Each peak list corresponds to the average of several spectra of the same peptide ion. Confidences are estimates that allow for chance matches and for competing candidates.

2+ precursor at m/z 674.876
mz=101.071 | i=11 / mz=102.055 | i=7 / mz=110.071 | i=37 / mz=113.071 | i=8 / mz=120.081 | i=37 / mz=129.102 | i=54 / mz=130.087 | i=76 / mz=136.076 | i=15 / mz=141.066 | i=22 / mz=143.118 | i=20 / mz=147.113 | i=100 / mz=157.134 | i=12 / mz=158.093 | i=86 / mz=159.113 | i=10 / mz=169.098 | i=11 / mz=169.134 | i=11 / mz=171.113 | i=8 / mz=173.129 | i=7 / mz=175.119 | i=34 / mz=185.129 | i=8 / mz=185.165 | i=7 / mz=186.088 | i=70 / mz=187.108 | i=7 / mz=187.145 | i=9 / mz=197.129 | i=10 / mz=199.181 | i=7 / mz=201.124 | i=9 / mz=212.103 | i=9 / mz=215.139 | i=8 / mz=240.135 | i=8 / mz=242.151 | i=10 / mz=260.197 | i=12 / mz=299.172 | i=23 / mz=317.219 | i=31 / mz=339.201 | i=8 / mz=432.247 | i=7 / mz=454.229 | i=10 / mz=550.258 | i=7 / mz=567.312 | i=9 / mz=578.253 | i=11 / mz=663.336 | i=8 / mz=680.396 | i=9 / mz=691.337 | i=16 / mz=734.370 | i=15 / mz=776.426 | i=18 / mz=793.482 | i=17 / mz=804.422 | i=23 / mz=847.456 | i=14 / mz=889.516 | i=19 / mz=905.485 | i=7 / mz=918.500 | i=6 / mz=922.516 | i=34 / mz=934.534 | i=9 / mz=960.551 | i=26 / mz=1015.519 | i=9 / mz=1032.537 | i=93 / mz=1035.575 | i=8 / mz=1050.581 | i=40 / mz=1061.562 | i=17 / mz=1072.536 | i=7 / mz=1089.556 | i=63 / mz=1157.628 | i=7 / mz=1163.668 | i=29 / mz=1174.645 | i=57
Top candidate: NALQELIIDGIK and a sodium ion in place of a proton (+21.982 Da), position not fixed by the fragments 99%
Source protein: Biotin carboxylase (accC, P24182) | Protein positions: 404-415
Peak annotations:
mz=101.071 | i=11 | id=immonium Q / mz=102.055 | i=7 | id=unassigned / mz=110.071 | i=37 | id=unassigned / mz=113.071 | i=8 | id=unassigned / mz=120.081 | i=37 | id=unassigned / mz=129.102 | i=54 | id=y1-H2O / mz=130.087 | i=76 | id=y1-NH3 / mz=136.076 | i=15 | id=unassigned / mz=141.066 | i=22 | id=unassigned / mz=143.118 | i=20 | id=internal GI-CO / mz=147.113 | i=100 | id=y1 / mz=157.134 | i=12 | id=internal AL-CO / mz=158.093 | i=86 | id=a2 / mz=159.113 | i=10 | id=unassigned / mz=169.098 | i=11 | id=unassigned / mz=169.134 | i=11 | id=unassigned / mz=171.113 | i=8 | id=internal GI / mz=173.129 | i=7 | id=unassigned / mz=175.119 | i=34 | id=unassigned / mz=185.129 | i=8 | id=internal AL / mz=185.165 | i=7 | id=unassigned / mz=186.088 | i=70 | id=b2 / mz=187.108 | i=7 | id=unassigned / mz=187.145 | i=9 | id=unassigned / mz=197.129 | i=10 | id=unassigned / mz=199.181 | i=7 | id=unassigned / mz=201.124 | i=9 | id=unassigned / mz=212.103 | i=9 | id=unassigned / mz=215.139 | i=8 | id=unassigned / mz=240.135 | i=8 | id=unassigned / mz=242.151 | i=10 | id=internal LQ / mz=260.197 | i=12 | id=y2 / mz=299.172 | i=23 | id=b3 / mz=317.219 | i=31 | id=y3 / mz=339.201 | i=8 | id=unassigned / mz=432.247 | i=7 | id=y4 / mz=454.229 | i=10 | id=unassigned / mz=550.258 | i=7 | id=a5 / mz=567.312 | i=9 | id=unassigned / mz=578.253 | i=11 | id=b5 / mz=663.336 | i=8 | id=a6 / mz=680.396 | i=9 | id=unassigned / mz=691.337 | i=16 | id=b6 / mz=734.370 | i=15 | id=unassigned / mz=776.426 | i=18 | id=a7 / mz=793.482 | i=17 | id=unassigned / mz=804.422 | i=23 | id=b7 / mz=847.456 | i=14 | id=unassigned / mz=889.516 | i=19 | id=unassigned / mz=905.485 | i=7 | id=unassigned / mz=918.500 | i=6 | id=unassigned / mz=922.516 | i=34 | id=y8 / mz=934.534 | i=9 | id=unassigned / mz=960.551 | i=26 | id=unassigned / mz=1015.519 | i=9 | id=unassigned / mz=1032.537 | i=93 | id=b9 / mz=1035.575 | i=8 | id=unassigned / mz=1050.581 | i=40 | id=y9 / mz=1061.562 | i=17 | id=a10 / mz=1072.536 | i=7 | id=b10-NH3 / mz=1089.556 | i=63 | id=b10 / mz=1157.628 | i=7 | id=unassigned / mz=1163.668 | i=29 | id=y10 / mz=1174.645 | i=57 | id=unassigned

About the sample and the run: The sample comes from Escherichia coli. Fragmented by HCD.